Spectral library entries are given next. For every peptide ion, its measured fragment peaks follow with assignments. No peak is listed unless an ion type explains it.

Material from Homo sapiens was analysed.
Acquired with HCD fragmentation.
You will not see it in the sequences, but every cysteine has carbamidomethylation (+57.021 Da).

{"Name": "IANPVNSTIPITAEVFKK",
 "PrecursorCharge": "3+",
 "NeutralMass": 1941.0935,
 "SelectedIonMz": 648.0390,
 "peak_list": [[120.080,259,"Imm-F"],[129.102,489,"y1-H2O"],[130.086,131,"y1-NH3"],[147.112,237,"y1"],[157.133,582,"a2"],[185.128,657,"b2"],[275.207,266,"y2"],[294.180,129,"int. TIP-H2O"],[299.170,352,"b3"],[300.154,86,"int. AEV"],[302.134,229,"int. TAE"],[311.170,702,"int. NPV"],[312.190,220,"int. TIP"],[382.207,87,"int. ANPV"],[383.228,112,"int. PITA"],[398.202,298,"int. PVNS"],[401.201,204,"int. TAEV"],[422.274,341,"y3"],[425.214,94,"int. NPVN"],[495.291,151,"b5"],[499.250,138,"int. PVNST"],[512.270,462,"int. PITAE"],[516.806,461,"y9²⁺"],[521.342,235,"y4"],[609.334,100,"b6"],[611.338,415,"int. PITAEV"],[650.385,177,"y5"],[678.354,86,"b7-H2O"],[721.422,270,"y6"],[779.401,150,"b8-H2O"],[797.410,90,"b8"],[822.469,999,"y7"]]}
ID confidence: 99%

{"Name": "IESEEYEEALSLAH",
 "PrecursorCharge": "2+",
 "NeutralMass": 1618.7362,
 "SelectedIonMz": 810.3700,
 "peak_list": [[110.072,36,"Imm-H"],[136.076,157,"Imm-Y"],[156.077,485,"y1"],[189.088,88,"int. ES-CO"],[199.071,45,"int. ES-H2O"],[201.088,34,"int. EA"],[201.123,30,"int. LS"],[215.139,999,"a2"],[217.083,377,"int. ES"],[227.114,251,"y2"],[241.082,37,"int. EE-H2O"],[243.135,888,"b2"],[259.093,170,"int. EE"],[272.160,39,"int. ALS"],[293.113,69,"int. EY"],[312.154,55,"b3-H2O"],[328.115,167,"int. ESE-H2O"],[330.166,212,"b3"],[340.197,80,"y3"],[346.126,277,"int. ESE"],[427.231,464,"y4"],[441.198,172,"b4-H2O"],[475.170,185,"int. ESEE"],[540.318,292,"y5"],[570.240,69,"b5-H2O"],[588.249,57,"b5"],[611.354,330,"y6"],[740.396,366,"y7"],[851.421,175,"y8-H2O"],[869.438,437,"y8"],[1032.504,691,"y9"],[1143.526,61,"y10-H2O"],[1161.545,374,"y10"],[1290.579,85,"y11"],[1377.613,670,"y12"]]}
ID confidence: 90%